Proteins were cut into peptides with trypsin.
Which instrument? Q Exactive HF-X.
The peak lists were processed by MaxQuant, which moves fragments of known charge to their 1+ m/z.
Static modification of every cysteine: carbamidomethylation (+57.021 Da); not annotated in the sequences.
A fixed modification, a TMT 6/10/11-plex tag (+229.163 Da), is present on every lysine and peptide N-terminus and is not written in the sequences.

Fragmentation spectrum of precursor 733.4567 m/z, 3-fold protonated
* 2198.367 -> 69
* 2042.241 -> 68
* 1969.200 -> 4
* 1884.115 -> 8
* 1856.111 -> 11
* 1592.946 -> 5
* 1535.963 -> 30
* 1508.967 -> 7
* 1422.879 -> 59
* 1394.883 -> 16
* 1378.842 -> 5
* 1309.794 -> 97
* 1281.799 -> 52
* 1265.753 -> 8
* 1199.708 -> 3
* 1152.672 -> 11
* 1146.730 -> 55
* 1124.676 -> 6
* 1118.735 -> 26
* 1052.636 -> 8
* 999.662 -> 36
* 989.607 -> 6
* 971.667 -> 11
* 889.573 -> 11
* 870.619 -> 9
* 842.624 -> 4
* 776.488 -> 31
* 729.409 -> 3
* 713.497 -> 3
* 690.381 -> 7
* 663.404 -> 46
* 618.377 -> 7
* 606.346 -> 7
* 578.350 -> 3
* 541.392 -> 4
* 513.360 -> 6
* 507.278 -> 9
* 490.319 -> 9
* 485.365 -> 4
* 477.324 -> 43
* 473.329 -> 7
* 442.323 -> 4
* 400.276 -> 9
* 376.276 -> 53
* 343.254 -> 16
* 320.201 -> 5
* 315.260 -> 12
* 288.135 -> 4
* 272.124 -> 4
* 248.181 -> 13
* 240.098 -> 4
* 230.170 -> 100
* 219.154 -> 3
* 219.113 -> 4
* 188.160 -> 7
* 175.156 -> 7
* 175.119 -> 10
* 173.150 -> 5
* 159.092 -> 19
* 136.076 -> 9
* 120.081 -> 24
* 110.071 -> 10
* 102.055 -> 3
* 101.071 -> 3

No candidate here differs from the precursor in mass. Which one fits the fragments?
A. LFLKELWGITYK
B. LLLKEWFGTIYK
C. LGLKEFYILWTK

LGLKEFYILWTK, listed as C.

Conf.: very strong
Peak assignments:
- cleaved tag, 230.170
- b7+, 1309.794
- precursor+, 2198.367
- b8+, 1422.879
- b6+, 1146.730
- y1+, 376.276
- a7+, 1281.799
- y3+, 663.404
- y2+, 477.324
- b5+, 999.662
- y4+, 776.488
- b9+, 1535.963
- a6+, 1118.735
- Imm-F, 120.081
- Imm-W, 159.092
- b1+, 343.254
- a8+, 1394.883
- a1+, 315.260
- y11+, 1856.111
- a5+, 971.667
- y5+, 889.573
- b2+, 400.276
- b4+, 870.619
- Imm-Y, 136.076
- y6+, 1052.636
- b3+, 513.360
- internal-WT, 288.135
- a4+, 842.624
- a3+, 485.365
- y7+, 1199.708
- Imm-E, 102.055